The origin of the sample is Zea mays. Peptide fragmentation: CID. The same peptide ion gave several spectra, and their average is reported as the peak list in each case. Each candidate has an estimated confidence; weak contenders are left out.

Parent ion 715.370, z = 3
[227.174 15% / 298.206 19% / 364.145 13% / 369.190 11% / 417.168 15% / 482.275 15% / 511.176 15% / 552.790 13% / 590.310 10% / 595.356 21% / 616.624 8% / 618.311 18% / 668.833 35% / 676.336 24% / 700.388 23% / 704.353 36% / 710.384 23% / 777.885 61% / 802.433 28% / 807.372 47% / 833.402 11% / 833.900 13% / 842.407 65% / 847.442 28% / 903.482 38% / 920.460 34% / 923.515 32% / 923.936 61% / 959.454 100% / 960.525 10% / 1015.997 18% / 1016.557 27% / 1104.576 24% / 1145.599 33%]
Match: LLAYEFATMGSLHDILHGR
Probability: 99%
Modifications: none
Chemical formula: C97H150N26O27S
Bond coverage: 14 of 18
Order taken from the database: G10-S11, L16-R19
Peak assignments:
y4 482.28
y5 595.36
y6 710.38
y7 847.44
y8 960.53
y10 1104.58
y10 2+ 552.79
y11 2+ 618.31
y12 2+ 668.83
y13 2+ 704.35
y14 2+ 777.89
y15 2+ 842.41
y16 2+ 923.94
y17 2+ 959.45
y18 2+ 1016.00
b2 227.17
b3 298.21
b5 590.31
y15-H2O 2+ 833.40
y15-NH3 2+ 833.90
AYE internal 364.15